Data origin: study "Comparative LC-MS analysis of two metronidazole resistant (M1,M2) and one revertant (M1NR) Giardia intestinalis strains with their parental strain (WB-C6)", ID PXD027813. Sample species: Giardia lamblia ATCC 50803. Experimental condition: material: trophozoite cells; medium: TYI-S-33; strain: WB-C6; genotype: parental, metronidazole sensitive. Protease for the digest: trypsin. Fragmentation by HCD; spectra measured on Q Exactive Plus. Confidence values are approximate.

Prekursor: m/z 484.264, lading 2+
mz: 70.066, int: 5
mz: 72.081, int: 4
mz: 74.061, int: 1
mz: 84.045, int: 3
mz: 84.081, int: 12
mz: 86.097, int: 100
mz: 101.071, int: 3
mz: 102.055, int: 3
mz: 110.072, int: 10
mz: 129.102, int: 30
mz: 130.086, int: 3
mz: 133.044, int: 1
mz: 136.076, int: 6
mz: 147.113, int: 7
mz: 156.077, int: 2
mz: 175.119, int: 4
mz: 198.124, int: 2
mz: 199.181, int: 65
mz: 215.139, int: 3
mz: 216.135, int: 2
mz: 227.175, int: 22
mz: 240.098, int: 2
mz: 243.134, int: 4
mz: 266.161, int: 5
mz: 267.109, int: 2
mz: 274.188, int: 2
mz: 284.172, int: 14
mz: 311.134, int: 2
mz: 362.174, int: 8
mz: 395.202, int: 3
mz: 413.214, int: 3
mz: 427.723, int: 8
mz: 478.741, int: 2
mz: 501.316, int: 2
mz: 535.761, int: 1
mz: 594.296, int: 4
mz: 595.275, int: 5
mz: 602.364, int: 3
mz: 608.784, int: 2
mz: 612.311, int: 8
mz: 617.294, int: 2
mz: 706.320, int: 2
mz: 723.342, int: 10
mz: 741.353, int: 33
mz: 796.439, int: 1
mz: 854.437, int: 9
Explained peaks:
y1 +K: 147.113
y2 +H: 284.172
y3 +E: 413.214
y5 +QA: 612.311
y6 +E: 741.353
y7 +L: 854.437
y7^2: 427.723
b2 +LL: 227.175
y1-H2O: 129.102
y1-NH3: 130.086
y2-H2O: 266.161
y3-H2O: 395.202
y5-H2O: 594.296
y6-H2O: 723.342
y6-H2O^2: 362.174
a2: 199.181
internal-LE-CO: 215.139
internal-LE: 243.134
internal-EH: 267.109
E-H2O immonium: 84.045
K-NH3 immonium: 84.081
L/I immonium: 86.097
Q immonium: 101.071
E immonium: 102.055
H immonium: 110.072
First choice: LLEQAEHK (prob. 0.99)
Cleavages seen: 6 of 7; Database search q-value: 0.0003; Protein: Ankyrin repeat protein 1 (GL50803_0017568, A0A644F7J0); Protein positions: 161-168; Taxon: Giardia intestinalis; Observed mass: 966.513 Da; Stretches of unproven order: Q4-A5